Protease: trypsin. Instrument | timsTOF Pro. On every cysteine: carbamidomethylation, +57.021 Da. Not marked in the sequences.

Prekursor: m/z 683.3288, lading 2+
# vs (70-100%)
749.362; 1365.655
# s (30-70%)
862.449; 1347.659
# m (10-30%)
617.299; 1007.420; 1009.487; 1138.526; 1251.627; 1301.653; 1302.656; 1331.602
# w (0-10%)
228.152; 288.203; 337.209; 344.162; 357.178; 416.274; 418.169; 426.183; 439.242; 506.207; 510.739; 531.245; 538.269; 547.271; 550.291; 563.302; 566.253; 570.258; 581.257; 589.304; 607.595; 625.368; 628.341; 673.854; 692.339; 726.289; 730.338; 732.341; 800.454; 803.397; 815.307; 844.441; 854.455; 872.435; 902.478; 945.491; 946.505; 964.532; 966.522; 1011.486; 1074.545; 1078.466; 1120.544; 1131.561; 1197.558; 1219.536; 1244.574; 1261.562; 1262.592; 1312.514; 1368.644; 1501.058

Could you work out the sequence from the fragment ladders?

The precursor has m/z 683.3288 and charge 2+, which gives a neutral mass of 1364.643 Da.

The y-ion series, read from the C-terminus, with a start of 19.018 (water plus a proton):
y2 288.203: +269.185 = possibly L/I + R (order not shown)
y4 563.302: +275.099 = possibly M(+15.99) + Q (order not shown)
y5 692.339: +129.037 = E
y6 749.362: +57.023 = G
y7 862.449: +113.087 = L/I
y8 1009.487: +147.038 = M(+15.99)
y9 1138.526: +129.039 = E
y10 1251.627: +113.101 = L/I
MH+ - last y ion: 114.02 = N

Reading from the N-terminal end, the b series starts at a proton (1.007):
b? 357.178: +356.171 = an open gap
b? 617.299: +260.121 = possibly L/I + M(+15.99), or P + Y (order not shown)
b? 1078.466: +461.167 = an open gap
Subtracting water and the last b ion from MH+: 269.17 = possibly L/I + R (order not shown)

Reading, N- to C-terminus: NLEM(+15.99)LGE<gap 275.099><gap 269.185> (unresolved stretches are given as masses). Leu and Ile weigh the same, so both are written L.

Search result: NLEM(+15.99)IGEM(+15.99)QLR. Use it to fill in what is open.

Gap 275.099 -> M(+15.99)Q (275.094)
Gap 269.185 -> LR (269.185)
The peptide's calculated mass is 1364.643 Da.

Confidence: 0.99
Fragment annotation: y2 (288.203), y4 (563.302), y5 (692.339), y6 (749.362), y7 (862.449), y8 (1009.487), y9 (1138.526), y10 (1251.627), b3 (357.178), b5 (617.299), b9 (1078.466), y5-CH4SO (628.341), y6-NH3 (732.341), y7-H2O (844.441), y8-CH4SO (945.491), a5 (589.304), precursor (1365.655)